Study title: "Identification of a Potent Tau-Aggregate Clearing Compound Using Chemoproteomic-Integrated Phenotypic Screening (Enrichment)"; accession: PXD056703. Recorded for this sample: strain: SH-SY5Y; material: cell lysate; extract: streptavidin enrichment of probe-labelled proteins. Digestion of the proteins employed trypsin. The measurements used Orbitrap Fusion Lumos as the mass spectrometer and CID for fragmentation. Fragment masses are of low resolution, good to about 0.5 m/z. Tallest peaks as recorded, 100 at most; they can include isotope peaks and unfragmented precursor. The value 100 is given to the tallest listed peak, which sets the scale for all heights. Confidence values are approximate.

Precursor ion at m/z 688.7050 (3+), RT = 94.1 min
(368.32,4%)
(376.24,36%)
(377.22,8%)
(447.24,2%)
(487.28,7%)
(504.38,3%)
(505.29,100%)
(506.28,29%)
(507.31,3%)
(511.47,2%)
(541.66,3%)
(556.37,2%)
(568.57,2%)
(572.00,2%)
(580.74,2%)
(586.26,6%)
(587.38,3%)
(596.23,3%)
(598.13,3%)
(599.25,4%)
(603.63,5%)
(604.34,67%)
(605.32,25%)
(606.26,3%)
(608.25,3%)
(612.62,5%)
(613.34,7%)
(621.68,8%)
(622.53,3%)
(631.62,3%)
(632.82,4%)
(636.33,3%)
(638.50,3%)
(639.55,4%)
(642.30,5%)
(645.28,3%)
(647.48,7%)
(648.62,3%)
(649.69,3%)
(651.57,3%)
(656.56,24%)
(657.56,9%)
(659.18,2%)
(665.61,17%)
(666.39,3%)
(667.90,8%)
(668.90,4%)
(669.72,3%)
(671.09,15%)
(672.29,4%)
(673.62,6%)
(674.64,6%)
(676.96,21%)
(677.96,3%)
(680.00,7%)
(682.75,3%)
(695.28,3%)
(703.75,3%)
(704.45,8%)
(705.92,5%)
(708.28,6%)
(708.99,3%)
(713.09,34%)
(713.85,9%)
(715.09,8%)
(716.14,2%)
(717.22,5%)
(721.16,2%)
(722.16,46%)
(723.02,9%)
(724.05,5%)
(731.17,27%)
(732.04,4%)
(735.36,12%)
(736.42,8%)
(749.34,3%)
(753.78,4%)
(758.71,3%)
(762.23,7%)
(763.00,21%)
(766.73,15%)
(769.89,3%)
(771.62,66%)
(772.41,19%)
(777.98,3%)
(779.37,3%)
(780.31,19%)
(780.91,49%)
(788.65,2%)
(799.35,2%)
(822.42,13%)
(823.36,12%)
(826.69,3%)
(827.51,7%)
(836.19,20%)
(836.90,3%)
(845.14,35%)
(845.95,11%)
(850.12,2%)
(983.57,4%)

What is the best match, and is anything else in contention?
{"VNTHGIFTISTASMVEK[TMT6plex]": 0.99}

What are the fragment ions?
y1 (376.24) | y1 isotope (377.22) | y2 (505.29) | y2 isotope (506.28) | y3 (604.34) | y3 isotope (605.32) | b13++ (665.61) | y11++ (722.16) | b14++ (731.17) | y4 (735.36) | b15++ (780.31) | y5 (822.42) | b16++ (845.14)